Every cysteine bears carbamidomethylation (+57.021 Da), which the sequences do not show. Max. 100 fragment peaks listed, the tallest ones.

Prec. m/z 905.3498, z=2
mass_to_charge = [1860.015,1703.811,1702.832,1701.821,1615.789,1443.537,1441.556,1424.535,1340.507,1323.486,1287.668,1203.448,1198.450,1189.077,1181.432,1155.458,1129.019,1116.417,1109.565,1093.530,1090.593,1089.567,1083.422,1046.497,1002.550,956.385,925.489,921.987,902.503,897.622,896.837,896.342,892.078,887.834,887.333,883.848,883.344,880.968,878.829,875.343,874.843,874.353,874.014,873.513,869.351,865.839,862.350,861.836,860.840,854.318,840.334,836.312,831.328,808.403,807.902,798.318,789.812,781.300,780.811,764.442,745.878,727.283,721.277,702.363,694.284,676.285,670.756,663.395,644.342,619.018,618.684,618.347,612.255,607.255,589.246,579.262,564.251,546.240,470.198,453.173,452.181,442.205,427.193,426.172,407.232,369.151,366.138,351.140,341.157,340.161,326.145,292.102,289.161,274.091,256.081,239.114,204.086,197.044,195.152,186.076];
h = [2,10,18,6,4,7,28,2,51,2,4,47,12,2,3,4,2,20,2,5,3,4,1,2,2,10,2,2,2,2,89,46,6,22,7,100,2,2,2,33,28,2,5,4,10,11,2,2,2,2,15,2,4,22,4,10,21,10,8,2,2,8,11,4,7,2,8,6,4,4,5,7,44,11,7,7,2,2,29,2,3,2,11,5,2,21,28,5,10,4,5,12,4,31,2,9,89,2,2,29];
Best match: [Carbamyl]-STHTHSCSAADCYNR
Probability correct: 99%
Theoretical neutral mass: 1808.6955 Da
Error: -5.8 ppm
From protein: Shiftless antiviral inhibitor of ribosomal frameshifting protein (SHFL, Q9NUL5)
Protein's organism: Homo sapiens
Neutral mass: 1808.685 Da
Fragment matches: 289.161 = y2+ | 612.255 = y4+ | 727.283 = y5+ | 798.318 = y6+ | 869.351 = y7+ | 956.385 = y8+ | 1116.417 = y9+ | 1203.448 = y10+ | 1340.507 = y11+ | 670.756 = y11++ | 1441.556 = y12+ | 721.277 = y12++ | 789.812 = y13++ | 840.334 = y14++ | 369.151 = b3+ | 470.198 = b4+ | 607.255 = b5+ | 694.284 = b6+ | 854.318 = b7+ | 1083.422 = b10+ | 1198.450 = b11+ | 426.172 = y7-H2O++ | 1323.486 = y11-NH3+ | 1424.535 = y12-NH3+ | 780.811 = y13-H2O++ | 831.328 = y14-H2O++ | 351.140 = b3-H2O+ | 589.246 = b5-H2O+ | 836.312 = b7-H2O+ | 341.157 = a3+ | 442.205 = a4+ | 579.262 = a5+ | 896.342 = parent-H2O++ | 896.837 = parent-NH3++ | 239.114 = int(TH) | 326.145 = int(THS) | 340.161 = int(THT)

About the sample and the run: This one is from Homo sapiens. The sample: strain: BT-474; material: cultured breast cancer cells; extract: full proteome, hydrophilic strong anion exchange fractionation; fraction: 6. Enzymatic digestion was performed using trypsin. Fragmentation method: HCD.